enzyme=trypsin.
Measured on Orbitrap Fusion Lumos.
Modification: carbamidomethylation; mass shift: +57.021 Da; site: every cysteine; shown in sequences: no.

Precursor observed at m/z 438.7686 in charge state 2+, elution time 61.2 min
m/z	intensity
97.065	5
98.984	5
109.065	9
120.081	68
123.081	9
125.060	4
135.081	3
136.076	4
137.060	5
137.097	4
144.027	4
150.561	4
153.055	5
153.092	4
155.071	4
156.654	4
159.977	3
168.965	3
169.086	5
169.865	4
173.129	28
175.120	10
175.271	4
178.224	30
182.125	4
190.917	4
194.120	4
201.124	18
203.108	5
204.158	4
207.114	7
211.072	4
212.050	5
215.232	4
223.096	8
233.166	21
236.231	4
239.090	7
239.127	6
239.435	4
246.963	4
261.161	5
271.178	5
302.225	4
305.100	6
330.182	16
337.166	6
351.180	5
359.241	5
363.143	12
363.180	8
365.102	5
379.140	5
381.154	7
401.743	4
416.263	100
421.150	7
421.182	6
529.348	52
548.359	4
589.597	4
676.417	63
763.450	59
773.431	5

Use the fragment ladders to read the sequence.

For precursor m/z 438.7686 and charge 2+: neutral mass 875.523 Da.

y series | from C-terminus | start H2O + H+ (19.018):
y1 175.120: +156.102 = R
y3 359.241: +184.121 = a gap consistent with A + L/I
y4 416.263: +57.022 = G
y5 529.348: +113.085 = L/I
y6 676.417: +147.069 = F
y7 763.450: +87.033 = S
Step from the final y ion to the whole peptide (MH+): 113.08 = L/I

Partial sequence: LSFLG(184.121 Da)R. L stands for leucine or isoleucine, which have the same mass.

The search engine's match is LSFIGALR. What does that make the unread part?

AL accounts for the 184.121 gap (calc. 184.121).
The whole peptide comes to 875.523 Da, against 875.523 measured.

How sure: firm, 99%
Ion assignments: imm F = 120.081, a2 = 173.129, y1 = 175.120, b2 = 201.124, int(FI-CO) = 233.166, int(FI) = 261.161, y2-NH3 = 271.178, b3-H2O = 330.182, y3 = 359.241, y4 = 416.263, y5 = 529.348, y6 = 676.417, y7 = 763.450